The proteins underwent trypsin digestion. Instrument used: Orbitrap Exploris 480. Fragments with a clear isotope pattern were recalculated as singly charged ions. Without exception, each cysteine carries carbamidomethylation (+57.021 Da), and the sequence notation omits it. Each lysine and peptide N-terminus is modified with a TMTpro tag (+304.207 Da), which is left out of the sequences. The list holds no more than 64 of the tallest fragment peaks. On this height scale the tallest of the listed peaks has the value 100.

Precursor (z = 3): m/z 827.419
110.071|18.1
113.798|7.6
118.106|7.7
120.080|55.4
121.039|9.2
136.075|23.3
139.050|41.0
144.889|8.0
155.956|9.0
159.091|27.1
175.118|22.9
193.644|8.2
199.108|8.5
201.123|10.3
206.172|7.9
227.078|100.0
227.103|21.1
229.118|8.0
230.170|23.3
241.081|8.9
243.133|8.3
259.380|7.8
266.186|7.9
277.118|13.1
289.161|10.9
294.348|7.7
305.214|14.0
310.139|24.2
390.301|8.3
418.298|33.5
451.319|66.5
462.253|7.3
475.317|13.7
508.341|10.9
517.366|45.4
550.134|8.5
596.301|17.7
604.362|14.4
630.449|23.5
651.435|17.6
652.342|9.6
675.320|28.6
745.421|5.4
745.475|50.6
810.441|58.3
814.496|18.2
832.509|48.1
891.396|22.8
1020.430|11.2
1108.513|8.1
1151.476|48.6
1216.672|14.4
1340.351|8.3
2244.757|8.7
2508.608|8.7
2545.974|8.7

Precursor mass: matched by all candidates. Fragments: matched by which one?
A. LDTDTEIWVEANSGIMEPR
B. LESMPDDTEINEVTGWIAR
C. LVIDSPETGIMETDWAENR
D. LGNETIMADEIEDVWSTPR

C. Series b and y, matched ions: 2 for A, 2 for B, 12 for C and 3 for D.

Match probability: 99%
Fragment matches: 175.118 -> y1; 289.161 -> y2; 675.320 -> y5; 891.396 -> y7; 1020.430 -> y8; 1151.476 -> y9; 418.298 -> b1; 517.366 -> b2; 630.449 -> b3; 745.475 -> b4; 832.509 -> b5; 1216.672 -> b9; 814.496 -> b5-H2O; 390.301 -> a1; 159.091 -> W immonium; 305.214 -> whole tag